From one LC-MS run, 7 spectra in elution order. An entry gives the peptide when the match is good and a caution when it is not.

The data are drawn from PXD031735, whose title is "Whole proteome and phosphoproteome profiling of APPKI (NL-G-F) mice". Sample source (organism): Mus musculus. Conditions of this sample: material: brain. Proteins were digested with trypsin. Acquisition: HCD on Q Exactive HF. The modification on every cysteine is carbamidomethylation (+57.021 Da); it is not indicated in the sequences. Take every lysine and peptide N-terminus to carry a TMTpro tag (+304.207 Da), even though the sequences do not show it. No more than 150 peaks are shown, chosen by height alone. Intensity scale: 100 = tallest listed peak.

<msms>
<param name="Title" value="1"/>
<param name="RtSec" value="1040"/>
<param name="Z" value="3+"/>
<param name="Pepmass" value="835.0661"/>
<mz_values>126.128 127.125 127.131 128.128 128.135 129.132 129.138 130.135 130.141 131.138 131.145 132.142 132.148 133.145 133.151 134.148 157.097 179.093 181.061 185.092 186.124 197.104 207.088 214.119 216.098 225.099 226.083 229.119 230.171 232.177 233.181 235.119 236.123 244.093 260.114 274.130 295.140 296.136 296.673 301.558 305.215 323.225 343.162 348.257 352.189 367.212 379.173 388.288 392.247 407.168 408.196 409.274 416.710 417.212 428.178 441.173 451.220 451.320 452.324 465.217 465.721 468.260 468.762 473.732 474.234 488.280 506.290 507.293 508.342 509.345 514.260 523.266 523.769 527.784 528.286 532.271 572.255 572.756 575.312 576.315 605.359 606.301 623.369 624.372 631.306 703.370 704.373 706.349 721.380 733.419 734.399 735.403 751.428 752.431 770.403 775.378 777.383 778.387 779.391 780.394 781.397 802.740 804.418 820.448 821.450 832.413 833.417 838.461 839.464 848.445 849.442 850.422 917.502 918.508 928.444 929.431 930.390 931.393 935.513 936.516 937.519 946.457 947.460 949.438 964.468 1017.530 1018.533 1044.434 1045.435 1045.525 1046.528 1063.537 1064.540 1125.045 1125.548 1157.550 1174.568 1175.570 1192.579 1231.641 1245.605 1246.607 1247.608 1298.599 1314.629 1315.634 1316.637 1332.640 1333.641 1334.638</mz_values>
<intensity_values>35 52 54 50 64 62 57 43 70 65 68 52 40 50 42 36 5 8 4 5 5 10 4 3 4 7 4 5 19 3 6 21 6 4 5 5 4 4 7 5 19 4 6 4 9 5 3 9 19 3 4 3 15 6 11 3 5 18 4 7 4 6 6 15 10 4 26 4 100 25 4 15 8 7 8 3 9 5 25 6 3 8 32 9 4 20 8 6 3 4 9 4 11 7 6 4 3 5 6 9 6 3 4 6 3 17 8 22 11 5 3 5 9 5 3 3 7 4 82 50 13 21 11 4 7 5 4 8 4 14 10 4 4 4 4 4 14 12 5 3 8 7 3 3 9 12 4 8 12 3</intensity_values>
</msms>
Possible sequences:
1) SNS[Phospho]QENVEASHPSQDGK with an M+1 precursor (very strong)
Chemical formula: C87[13C]14H163N26[15N]4O41P | Intensity explained: 82% | Species: Mus musculus
Ion assignments:
126.128  reporter ion
127.125  reporter ion
127.131  reporter ion
128.128  reporter ion
128.135  reporter ion
129.132  reporter ion
129.138  reporter ion
130.135  reporter ion
130.141  reporter ion
131.138  reporter ion
131.145  reporter ion
132.142  reporter ion
132.148  reporter ion
133.145  reporter ion
133.151  reporter ion
134.148  reporter ion
157.097  int. PS-CO
185.092  int. PS
186.124  int. NV-CO
197.104  int. SH-CO
207.088  int. SH-H2O
214.119  int. NV
216.098  int. SQ
225.099  int. SH
226.083  int. EN-H2O
229.119  int. VE
235.119  int. HP
236.123  int. HP iso1
244.093  int. EN
296.136  int. ASH
305.215  cleaved tag
343.162  int. ENV
367.212  y(4)-H2O++
392.247  b(1)
428.178  int. PSQD
451.320  y(1)
452.324  y(1) iso1
468.260  y(6)++
468.762  y(6)++ iso1
488.280  b(2)-H2O
506.290  b(2)
507.293  b(2) iso1
508.342  y(2)
509.345  y(2) iso1
527.784  y(7)-H2O++
528.286  y(7)-H2O++ iso1
575.312  b(3)-H3PO4
576.315  b(3)-H3PO4 iso1
605.359  y(3)-H2O
623.369  y(3)
624.372  y(3) iso1
703.370  b(4)-H3PO4
704.373  b(4)-H3PO4 iso1
733.419  y(4)-H2O
734.399  y(4)-NH3
735.403  y(4)-NH3 iso1
751.428  y(4)
752.431  y(4) iso1
778.387  y(12)-NH3++
820.448  y(5)-H2O
821.450  y(5)-H2O iso1
832.413  b(5)-H3PO4
833.417  b(5)-H3PO4 iso1
838.461  y(5)
839.464  y(5) iso1
917.502  y(6)-H2O
918.508  y(6)-H2O iso1
930.390  b(5)
931.393  b(5) iso1
935.513  y(6)
936.516  y(6) iso1
937.519  y(6) iso2
946.457  b(6)-H3PO4
947.460  b(6)-H3PO4 iso1
1044.434  b(6)
1045.435  b(6) iso1
1045.525  b(7)-H3PO4
1046.528  b(7)-H3PO4 iso1
1174.568  b(8)-H3PO4
1175.570  b(8)-H3PO4 iso1
1245.605  b(9)-H3PO4
1246.607  b(9)-H3PO4 iso1
1247.608  b(9)-H3PO4 iso2
1332.640  b(10)-H3PO4
1333.641  b(10)-H3PO4 iso1
1334.638  b(10)-H3PO4 iso2

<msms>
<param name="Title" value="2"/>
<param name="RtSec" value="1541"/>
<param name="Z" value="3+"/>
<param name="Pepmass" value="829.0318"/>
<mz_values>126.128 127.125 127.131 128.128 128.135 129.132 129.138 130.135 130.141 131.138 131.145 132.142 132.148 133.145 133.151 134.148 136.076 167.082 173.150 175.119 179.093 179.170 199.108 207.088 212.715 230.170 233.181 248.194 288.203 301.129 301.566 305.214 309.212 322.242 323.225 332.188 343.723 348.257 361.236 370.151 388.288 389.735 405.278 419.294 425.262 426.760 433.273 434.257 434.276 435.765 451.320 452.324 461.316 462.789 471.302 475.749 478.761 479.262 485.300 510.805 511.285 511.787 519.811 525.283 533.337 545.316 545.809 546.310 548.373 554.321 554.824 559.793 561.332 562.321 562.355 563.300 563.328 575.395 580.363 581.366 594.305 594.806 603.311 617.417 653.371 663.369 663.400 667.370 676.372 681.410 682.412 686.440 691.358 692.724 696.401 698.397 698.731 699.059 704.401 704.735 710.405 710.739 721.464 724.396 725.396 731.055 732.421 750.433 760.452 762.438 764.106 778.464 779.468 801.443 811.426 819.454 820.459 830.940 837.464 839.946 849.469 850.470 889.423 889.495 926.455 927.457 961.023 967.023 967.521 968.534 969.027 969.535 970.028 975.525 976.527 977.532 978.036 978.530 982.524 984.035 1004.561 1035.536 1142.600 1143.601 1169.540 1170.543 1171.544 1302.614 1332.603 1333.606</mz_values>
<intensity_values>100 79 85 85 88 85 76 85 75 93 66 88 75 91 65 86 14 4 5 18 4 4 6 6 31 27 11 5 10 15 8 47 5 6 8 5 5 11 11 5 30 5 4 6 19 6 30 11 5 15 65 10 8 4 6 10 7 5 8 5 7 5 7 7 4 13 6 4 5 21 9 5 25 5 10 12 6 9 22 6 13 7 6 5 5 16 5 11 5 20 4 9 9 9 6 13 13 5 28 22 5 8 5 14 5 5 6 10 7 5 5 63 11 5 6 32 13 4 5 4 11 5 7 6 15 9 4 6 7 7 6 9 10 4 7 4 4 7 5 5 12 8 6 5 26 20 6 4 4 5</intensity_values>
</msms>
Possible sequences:
1) QQYSDQDY[Phospho]HSS[Phospho]TEK with an M+1 precursor (weak)
2) QQYSDQDYHS[Phospho]S[Phospho]TEK with an M+1 precursor (very weak)
3) QQYSDQDY[Phospho]HS[Phospho]STEK with an M+1 precursor (very weak)
Species: Mus musculus
Ion assignments, taking the likeliest candidate:
126.128  reporter ion
127.125  reporter ion
127.131  reporter ion
128.128  reporter ion
128.135  reporter ion
129.132  reporter ion
129.138  reporter ion
130.135  reporter ion
130.141  reporter ion
131.138  reporter ion
131.145  reporter ion
132.142  reporter ion
132.148  reporter ion
133.145  reporter ion
133.151  reporter ion
134.148  reporter ion
136.076  imm(Y)
305.214  cleaved tag
405.278  a(1)
433.273  b(1)
434.276  b(1) iso1
451.320  y(1)
452.324  y(1) iso1
533.337  a(2)
561.332  b(2)
562.355  y(2)-H2O
580.363  y(2)
581.366  y(2) iso1
663.400  y(3)-H2O
681.410  y(3)
682.412  y(3) iso1
696.401  a(3)
724.396  b(3)
725.396  b(3) iso1
750.433  y(4)-H3PO4
811.426  b(4)
837.464  y(5)-H3PO4
926.455  b(5)
927.457  b(5) iso1
1169.540  b(7)
1170.543  b(7) iso1
1171.544  b(7) iso2

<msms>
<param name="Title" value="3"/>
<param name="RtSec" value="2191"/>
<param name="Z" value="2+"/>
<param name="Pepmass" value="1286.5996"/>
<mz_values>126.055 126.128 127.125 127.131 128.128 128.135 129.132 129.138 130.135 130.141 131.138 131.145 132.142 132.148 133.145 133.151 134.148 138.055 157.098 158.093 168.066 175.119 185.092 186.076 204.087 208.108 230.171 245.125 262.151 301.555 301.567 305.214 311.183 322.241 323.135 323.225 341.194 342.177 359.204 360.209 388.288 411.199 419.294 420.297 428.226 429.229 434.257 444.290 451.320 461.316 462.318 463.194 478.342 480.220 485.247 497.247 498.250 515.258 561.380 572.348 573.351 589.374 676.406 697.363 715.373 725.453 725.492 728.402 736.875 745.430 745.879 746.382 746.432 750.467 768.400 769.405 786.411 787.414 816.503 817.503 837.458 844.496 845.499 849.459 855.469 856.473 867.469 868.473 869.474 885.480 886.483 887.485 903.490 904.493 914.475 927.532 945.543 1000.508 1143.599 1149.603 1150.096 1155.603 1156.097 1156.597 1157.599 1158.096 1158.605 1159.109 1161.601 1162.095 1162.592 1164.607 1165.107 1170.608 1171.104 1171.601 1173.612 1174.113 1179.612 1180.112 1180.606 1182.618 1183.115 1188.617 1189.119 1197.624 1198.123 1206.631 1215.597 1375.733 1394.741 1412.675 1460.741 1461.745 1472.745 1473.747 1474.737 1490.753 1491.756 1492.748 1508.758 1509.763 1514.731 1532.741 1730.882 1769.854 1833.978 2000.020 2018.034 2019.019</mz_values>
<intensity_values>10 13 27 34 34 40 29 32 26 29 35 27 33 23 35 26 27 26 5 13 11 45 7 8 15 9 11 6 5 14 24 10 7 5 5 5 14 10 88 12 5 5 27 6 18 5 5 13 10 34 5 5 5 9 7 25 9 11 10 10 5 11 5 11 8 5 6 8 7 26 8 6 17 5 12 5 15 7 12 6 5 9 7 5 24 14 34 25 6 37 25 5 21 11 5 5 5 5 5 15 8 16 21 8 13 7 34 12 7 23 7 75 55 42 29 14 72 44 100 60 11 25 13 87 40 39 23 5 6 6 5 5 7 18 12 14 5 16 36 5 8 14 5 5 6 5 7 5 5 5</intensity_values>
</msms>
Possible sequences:
1) RQSS[Phospho]VTSQSQDVASLSS[Phospho]PSR with an M+1 precursor (moderate)
2) RQSSVT[Phospho]SQSQDVASLSS[Phospho]PSR with an M+1 precursor (very weak)
3) RQSSVTS[Phospho]QSQDVASLSS[Phospho]PSR with an M+1 precursor (very weak)
Species: Mus musculus
Ion assignments, taking the likeliest candidate:
126.128  reporter ion
127.125  reporter ion
127.131  reporter ion
128.128  reporter ion
128.135  reporter ion
129.132  reporter ion
129.138  reporter ion
130.135  reporter ion
130.141  reporter ion
131.138  reporter ion
131.145  reporter ion
132.142  reporter ion
132.148  reporter ion
133.145  reporter ion
133.151  reporter ion
134.148  reporter ion
158.093  y(1)-NH3
175.119  y(1)
245.125  y(2)-NH3
262.151  y(2)
305.214  cleaved tag
341.194  y(3)-H2O
342.177  y(3)-NH3
359.204  y(3)
360.209  y(3) iso1
428.226  y(4)-H3PO4
429.229  y(4)-H3PO4 iso1
461.316  b(1)
462.318  b(1) iso1
515.258  y(5)-H3PO4
561.380  a(2)
572.348  b(2)-NH3
573.351  b(2)-NH3 iso1
589.374  b(2)
676.406  b(3)
715.373  y(7)-H3PO4
745.430  b(4)-H3PO4
745.879  b(11)-H3PO4++
746.382  b(11)-H3PO4++ iso1
746.432  b(4)-H3PO4 iso1
786.411  y(8)-H3PO4
787.414  y(8)-H3PO4 iso1
844.496  b(5)-H3PO4
845.499  b(5)-H3PO4 iso1
885.480  y(9)-H3PO4
886.483  y(9)-H3PO4 iso1
887.485  y(9)-H3PO4 iso2
945.543  b(6)-H3PO4
1000.508  y(10)-H3PO4
1215.597  y(12)-H3PO4
1375.733  b(10)-H3PO4
1490.753  b(11)-H3PO4
1491.756  b(11)-H3PO4 iso1
1492.748  b(11)-H3PO4 iso2

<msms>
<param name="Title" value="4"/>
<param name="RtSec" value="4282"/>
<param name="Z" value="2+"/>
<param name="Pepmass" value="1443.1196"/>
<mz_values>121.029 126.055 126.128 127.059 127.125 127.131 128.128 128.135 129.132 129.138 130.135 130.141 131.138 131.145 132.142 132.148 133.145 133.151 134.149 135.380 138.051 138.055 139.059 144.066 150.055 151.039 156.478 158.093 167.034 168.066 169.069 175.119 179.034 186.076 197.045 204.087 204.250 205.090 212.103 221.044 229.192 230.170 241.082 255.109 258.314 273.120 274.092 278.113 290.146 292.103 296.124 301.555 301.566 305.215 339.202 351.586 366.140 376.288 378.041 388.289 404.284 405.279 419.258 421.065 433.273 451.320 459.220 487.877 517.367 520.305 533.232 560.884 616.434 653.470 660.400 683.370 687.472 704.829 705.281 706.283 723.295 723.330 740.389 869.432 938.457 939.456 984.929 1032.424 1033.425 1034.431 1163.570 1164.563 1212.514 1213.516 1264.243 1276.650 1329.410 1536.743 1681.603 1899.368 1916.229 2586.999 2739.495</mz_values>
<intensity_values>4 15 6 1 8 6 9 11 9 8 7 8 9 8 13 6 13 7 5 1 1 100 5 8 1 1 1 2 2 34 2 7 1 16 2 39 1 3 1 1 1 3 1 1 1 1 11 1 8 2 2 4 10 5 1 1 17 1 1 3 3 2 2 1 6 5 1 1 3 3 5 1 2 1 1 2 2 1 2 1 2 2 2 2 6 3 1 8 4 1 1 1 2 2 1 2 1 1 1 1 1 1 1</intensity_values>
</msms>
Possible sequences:
1) QSYGES[Phospho]PQLLSPT[Phospho]PTEGDQDDR with an M+1 precursor (weak)
2) QSYGES[Phospho]PQLLS[Phospho]PTPTEGDQDDR with an M+1 precursor (weak)
Ion assignments, taking the likeliest candidate:
126.128  reporter ion
127.125  reporter ion
127.131  reporter ion
128.128  reporter ion
128.135  reporter ion
129.132  reporter ion
129.138  reporter ion
130.135  reporter ion
130.141  reporter ion
131.138  reporter ion
131.145  reporter ion
132.142  reporter ion
132.148  reporter ion
133.145  reporter ion
133.151  reporter ion
134.149  reporter ion
158.093  y(1)-NH3
175.119  y(1)
273.120  y(2)-NH3
290.146  y(2)
305.215  cleaved tag
405.279  a(1)
433.273  b(1)
520.305  b(2)
533.232  y(4)
683.370  b(3)
705.281  y(6)
706.283  y(6) iso1
740.389  b(4)
869.432  b(5)
938.457  b(6)-H3PO4
939.456  b(6)-H3PO4 iso1
1032.424  y(9)
1033.425  y(9) iso1
1034.431  y(9) iso2
1163.570  b(8)-H3PO4
1212.514  y(11)-H3PO4
1213.516  y(11)-H3PO4 iso1
1276.650  b(9)-H3PO4

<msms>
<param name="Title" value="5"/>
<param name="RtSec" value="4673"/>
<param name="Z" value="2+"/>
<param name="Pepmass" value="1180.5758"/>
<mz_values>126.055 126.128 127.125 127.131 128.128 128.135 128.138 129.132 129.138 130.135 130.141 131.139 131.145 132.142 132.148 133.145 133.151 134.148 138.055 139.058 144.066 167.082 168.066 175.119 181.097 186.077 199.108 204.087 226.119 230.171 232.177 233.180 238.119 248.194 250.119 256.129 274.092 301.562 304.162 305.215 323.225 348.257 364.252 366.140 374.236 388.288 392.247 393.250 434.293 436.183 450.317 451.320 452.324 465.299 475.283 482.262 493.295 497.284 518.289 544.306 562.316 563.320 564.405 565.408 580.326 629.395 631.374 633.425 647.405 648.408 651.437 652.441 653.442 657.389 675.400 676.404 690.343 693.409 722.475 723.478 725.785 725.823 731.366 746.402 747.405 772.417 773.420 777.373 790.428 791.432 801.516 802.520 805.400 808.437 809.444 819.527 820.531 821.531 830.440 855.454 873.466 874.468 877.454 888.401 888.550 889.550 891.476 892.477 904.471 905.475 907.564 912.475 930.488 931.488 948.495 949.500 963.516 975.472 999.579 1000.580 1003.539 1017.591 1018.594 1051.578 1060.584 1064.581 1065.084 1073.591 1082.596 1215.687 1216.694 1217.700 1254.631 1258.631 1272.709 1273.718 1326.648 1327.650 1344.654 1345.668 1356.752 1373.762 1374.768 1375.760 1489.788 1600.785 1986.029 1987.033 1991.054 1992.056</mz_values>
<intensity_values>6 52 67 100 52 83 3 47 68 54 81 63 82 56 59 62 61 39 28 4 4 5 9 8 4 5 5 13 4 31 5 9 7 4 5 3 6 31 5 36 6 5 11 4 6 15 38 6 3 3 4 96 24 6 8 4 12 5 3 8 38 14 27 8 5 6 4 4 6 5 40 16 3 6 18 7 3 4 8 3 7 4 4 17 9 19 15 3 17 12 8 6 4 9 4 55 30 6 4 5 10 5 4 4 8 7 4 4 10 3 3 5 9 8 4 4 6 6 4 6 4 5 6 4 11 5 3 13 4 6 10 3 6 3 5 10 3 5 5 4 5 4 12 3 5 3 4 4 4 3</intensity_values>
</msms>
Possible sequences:
1) STSIDT[Phospho]GPTES[Phospho]PASLK with an M+1 precursor (moderate)
2) STS[Phospho]IDTGPTES[Phospho]PASLK with an M+1 precursor (very weak)
Species: Mus musculus
Ion assignments, taking the likeliest candidate:
126.128  reporter ion
127.125  reporter ion
127.131  reporter ion
128.128  reporter ion
128.135  reporter ion
128.138  reporter ion
129.132  reporter ion
129.138  reporter ion
130.135  reporter ion
130.141  reporter ion
131.139  reporter ion
131.145  reporter ion
132.142  reporter ion
132.148  reporter ion
133.145  reporter ion
133.151  reporter ion
134.148  reporter ion
181.097  int. PT-H2O
199.108  int. PT
238.119  int. GPT-H2O
256.129  int. GPT
305.215  cleaved tag
364.252  a(1)
392.247  b(1)
393.250  b(1) iso1
434.293  y(1)-NH3
451.320  y(1)
452.324  y(1) iso1
465.299  a(2)
475.283  b(2)-H2O
493.295  b(2)
562.316  b(3)-H2O
563.320  b(3)-H2O iso1
564.405  y(2)
565.408  y(2) iso1
580.326  b(3)
633.425  y(3)-H2O
651.437  y(3)
652.441  y(3) iso1
653.442  y(3) iso2
675.400  b(4)-H2O
676.404  b(4)-H2O iso1
693.409  b(4)
722.475  y(4)
723.478  y(4) iso1
790.428  b(5)-H2O
791.432  b(5)-H2O iso1
801.516  y(5)-H2O
802.520  y(5)-H2O iso1
808.437  b(5)
809.444  b(5) iso1
819.527  y(5)
820.531  y(5) iso1
821.531  y(5) iso2
888.550  y(6)-H3PO4
889.550  y(6)-H3PO4 iso1
891.476  b(6)-H3PO4
892.477  b(6)-H3PO4 iso1
948.495  b(7)-H3PO4
949.500  b(7)-H3PO4 iso1
1017.591  y(7)-H3PO4
1018.594  y(7)-H3PO4 iso1
1215.687  y(9)-H3PO4
1216.694  y(9)-H3PO4 iso1
1217.700  y(9)-H3PO4 iso2
1272.709  y(10)-H3PO4
1273.718  y(10)-H3PO4 iso1

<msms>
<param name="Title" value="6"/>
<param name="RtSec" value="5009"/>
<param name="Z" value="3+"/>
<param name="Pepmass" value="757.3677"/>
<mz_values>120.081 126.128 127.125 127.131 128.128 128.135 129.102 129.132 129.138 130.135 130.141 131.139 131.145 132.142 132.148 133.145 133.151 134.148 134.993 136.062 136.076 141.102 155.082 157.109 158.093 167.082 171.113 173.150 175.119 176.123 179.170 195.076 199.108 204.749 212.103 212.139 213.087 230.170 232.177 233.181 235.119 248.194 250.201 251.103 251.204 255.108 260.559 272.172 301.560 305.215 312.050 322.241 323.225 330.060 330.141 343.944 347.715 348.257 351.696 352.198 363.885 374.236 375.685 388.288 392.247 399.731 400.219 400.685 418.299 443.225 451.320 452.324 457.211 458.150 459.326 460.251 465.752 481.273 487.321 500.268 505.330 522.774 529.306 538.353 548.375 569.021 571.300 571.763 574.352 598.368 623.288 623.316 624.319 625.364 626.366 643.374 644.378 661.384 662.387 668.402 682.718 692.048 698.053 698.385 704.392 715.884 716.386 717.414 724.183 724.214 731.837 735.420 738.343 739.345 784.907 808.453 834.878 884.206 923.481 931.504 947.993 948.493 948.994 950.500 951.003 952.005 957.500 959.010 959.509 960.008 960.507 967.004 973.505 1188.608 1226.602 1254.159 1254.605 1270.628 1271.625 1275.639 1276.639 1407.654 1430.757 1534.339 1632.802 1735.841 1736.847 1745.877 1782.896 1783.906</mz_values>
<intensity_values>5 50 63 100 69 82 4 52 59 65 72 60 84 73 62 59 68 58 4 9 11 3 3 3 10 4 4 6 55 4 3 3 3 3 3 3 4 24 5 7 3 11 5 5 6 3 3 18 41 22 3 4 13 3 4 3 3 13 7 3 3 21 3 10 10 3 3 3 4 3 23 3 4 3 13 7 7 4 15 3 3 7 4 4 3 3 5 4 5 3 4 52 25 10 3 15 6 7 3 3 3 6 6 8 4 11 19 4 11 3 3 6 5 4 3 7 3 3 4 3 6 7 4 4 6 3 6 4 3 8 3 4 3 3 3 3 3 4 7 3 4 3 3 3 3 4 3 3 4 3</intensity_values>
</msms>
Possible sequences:
1) SIS[Phospho]S[Phospho]PKYDYLGDR with an M+1 precursor (strong)
2) SIS[Phospho]SPKY[Phospho]DYLGDR with an M+1 precursor (very weak)
Chemical formula: C82[13C]14H153N19[15N]4O35P2 | Intensity explained: 68% | Species: Mus musculus
Ion assignments, taking the likeliest candidate:
126.128  reporter ion
127.125  reporter ion
127.131  reporter ion
128.128  reporter ion
128.135  reporter ion
129.132  reporter ion
129.138  reporter ion
130.135  reporter ion
130.141  reporter ion
131.139  reporter ion
131.145  reporter ion
132.142  reporter ion
132.148  reporter ion
133.145  reporter ion
133.151  reporter ion
134.148  reporter ion
136.076  imm(Y)
157.109  y(1)-H2O
158.093  y(1)-NH3
175.119  y(1)
176.123  y(1) iso1
305.215  cleaved tag
330.141  y(3)-NH3
392.247  b(1)
443.225  y(4)-NH3
460.251  y(4)
487.321  b(2)-H2O
505.330  b(2)
574.352  b(3)-H3PO4
623.316  y(5)
624.319  y(5) iso1
715.884  y(9)++
716.386  y(9)++ iso1
738.343  y(6)
739.345  y(6) iso1
808.453  int. PKYD
1430.757  y(9)

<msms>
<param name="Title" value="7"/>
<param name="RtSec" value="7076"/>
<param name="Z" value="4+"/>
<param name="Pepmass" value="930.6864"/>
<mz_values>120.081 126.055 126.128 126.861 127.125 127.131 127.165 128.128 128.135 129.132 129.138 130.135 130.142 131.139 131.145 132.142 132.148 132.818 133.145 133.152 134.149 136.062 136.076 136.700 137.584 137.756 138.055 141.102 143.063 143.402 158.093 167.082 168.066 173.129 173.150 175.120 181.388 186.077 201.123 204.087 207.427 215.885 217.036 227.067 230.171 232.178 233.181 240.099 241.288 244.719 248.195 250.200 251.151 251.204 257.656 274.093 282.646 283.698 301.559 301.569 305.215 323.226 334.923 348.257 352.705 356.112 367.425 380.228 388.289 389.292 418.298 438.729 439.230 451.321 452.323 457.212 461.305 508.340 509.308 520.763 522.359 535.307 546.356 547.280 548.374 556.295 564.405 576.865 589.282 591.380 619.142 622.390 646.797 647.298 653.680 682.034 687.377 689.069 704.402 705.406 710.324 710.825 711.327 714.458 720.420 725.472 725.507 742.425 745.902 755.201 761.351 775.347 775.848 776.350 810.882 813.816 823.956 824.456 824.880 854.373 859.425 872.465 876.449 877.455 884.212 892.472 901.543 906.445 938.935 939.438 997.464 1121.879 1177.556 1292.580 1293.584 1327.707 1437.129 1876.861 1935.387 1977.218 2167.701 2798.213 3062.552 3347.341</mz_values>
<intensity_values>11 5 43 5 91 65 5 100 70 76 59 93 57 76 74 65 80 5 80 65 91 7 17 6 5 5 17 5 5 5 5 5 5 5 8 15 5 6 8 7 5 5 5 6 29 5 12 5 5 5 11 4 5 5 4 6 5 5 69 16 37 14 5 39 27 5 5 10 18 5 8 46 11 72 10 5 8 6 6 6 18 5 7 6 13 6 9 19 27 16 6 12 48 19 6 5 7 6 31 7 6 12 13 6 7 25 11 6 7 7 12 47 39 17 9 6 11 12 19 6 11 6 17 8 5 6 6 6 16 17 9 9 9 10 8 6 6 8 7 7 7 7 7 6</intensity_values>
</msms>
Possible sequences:
1) GRADGDWDDQEVLDYFS[Phospho]DKES[Phospho]AK with an M+1 precursor (weak)
2) GRADGDWDDQEVLDY[Phospho]FSDKES[Phospho]AK with an M+1 precursor (weak)
Species: Mus musculus
Ion assignments, taking the likeliest candidate:
120.081  imm(F)
126.128  reporter ion
127.125  reporter ion
127.131  reporter ion
128.128  reporter ion
128.135  reporter ion
129.132  reporter ion
129.138  reporter ion
130.135  reporter ion
130.142  reporter ion
131.139  reporter ion
131.145  reporter ion
132.142  reporter ion
132.148  reporter ion
133.145  reporter ion
133.152  reporter ion
134.149  reporter ion
136.076  imm(Y)
305.215  cleaved tag
352.705  b(4)++
438.729  b(6)++
439.230  b(6)++ iso1
451.321  y(1)
452.323  y(1) iso1
522.359  y(2)
576.865  y(5)-H3PO4++
589.282  b(8)++
591.380  y(3)-H3PO4
646.797  b(9)++
647.298  b(9)++ iso1
687.377  b(4)-NH3
704.402  b(4)
705.406  b(4) iso1
710.825  b(10)++
711.327  b(10)++ iso1
720.420  y(4)-H3PO4
775.347  b(11)++
775.848  b(11)++ iso1
776.350  b(11)++ iso2
824.880  b(12)++
859.425  b(6)-NH3
876.449  b(6)
877.455  b(6) iso1
938.935  b(14)++
939.438  b(14)++ iso1
1177.556  b(8)
1292.580  b(9)
1293.584  b(9) iso1
1876.861  b(14)